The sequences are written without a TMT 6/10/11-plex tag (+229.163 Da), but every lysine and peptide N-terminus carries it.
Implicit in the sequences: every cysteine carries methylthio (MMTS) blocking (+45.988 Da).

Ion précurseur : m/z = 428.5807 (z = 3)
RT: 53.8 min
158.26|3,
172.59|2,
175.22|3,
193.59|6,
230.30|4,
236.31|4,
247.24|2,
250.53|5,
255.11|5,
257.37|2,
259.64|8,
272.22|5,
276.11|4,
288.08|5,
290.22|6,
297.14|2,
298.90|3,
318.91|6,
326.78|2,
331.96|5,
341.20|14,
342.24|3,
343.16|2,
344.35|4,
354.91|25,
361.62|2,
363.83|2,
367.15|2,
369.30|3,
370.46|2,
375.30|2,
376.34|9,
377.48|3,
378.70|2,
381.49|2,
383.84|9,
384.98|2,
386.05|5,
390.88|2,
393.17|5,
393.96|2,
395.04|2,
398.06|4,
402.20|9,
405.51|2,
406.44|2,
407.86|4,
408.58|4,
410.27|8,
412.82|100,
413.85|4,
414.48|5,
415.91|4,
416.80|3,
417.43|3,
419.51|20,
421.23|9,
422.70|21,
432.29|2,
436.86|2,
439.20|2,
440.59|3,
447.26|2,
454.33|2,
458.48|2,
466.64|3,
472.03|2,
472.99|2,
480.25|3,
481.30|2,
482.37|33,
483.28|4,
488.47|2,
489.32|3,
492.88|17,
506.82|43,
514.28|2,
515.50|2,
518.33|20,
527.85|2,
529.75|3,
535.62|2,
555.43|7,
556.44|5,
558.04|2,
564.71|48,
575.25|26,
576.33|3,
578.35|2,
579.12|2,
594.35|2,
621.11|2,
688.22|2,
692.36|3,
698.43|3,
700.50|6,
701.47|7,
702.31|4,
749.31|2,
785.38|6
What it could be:
* RLPLGPCPR	firm
Modified residues: only the fixed ones
Chemical formula: C53[13C]4H99N16[15N]O12S2
Precursor error: -0.2 ppm
Explained intensity: 27%
Bond coverage: 6 of 8
Taxon: Homo sapiens
Observed mass: 1282.720 Da
Marked peaks:
175.22 → y1
272.22 → y2
383.84 → b5++
421.23 → y3
422.70 → prec-H2O+++
482.37 → b2-NH3
483.28 → b2-NH3 M+1
506.82 → b7++
518.33 → y4
575.25 → y5
576.33 → y5 M+1
785.38 → y7

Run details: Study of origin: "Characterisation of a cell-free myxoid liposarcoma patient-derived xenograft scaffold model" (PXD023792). Sampled organism(s): Homo sapiens. The study builds a cell-free 3D model of myxoid liposarcoma by decellularising patient-derived xenograft tumours grown in nude mice. Mass spectrometry characterised the protein composition of the scaffolds (four replicates), which were then repopulated with sarcoma cells with or without FUS::DDIT3 expression and studied by RNA sequencing. Sample conditions: material: decellularised tumour scaffold; clinical group: myxoid liposarcoma. Protease used: trypsin. Precursors were fragmented using CID; instrument: Orbitrap Fusion. Fragment tolerance: 0.5 m/z.